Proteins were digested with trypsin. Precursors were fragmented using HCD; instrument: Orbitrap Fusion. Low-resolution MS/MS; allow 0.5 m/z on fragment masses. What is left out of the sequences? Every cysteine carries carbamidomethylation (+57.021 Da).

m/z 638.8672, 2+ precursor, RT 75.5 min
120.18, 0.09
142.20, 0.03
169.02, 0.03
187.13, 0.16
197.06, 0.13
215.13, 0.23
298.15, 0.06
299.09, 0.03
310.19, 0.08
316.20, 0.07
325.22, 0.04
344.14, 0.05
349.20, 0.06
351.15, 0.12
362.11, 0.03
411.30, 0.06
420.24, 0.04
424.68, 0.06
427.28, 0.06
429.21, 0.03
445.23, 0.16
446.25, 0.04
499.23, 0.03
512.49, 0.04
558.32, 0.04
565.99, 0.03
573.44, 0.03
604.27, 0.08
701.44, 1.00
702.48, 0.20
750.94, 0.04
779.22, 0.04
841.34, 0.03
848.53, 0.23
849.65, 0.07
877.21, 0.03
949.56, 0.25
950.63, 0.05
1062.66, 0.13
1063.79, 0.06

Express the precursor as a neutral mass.
Result 1275.720 Da; calc: (m/z − 1.00728) × 2.

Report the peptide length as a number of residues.
The peptide is 12 residues long.

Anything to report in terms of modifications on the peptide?
No modifications to list.

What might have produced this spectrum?
ITLTFPALASSR
Certainty: high

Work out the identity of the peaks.
120.18 (Imm-F), 187.13 (a2), 197.06 (b2-H2O), 215.13 (b2), 310.19 (b3-H2O), 349.20 (y3), 351.15 (y7^2), 411.30 (b4-H2O), 420.24 (y4), 424.68 (y8^2), 429.21 (b4), 558.32 (b5-H2O), 604.27 (y6), 701.44 (y7), 702.48 (y7 iso1), 848.53 (y8), 849.65 (y8 iso1), 949.56 (y9), 950.63 (y9 iso1), 1062.66 (y10), 1063.79 (y10 iso1)

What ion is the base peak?
That peak, m/z 701.44, is y7: the last 7 residues (PALASSR), charge 1+.

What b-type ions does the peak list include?
b2 and b4.

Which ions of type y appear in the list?
y3, y4, y6, y7, y8, y9 and y10.

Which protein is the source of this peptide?
6-phosphogluconolactonase (pgl, A0AAX3WF88), residues 186 to 197.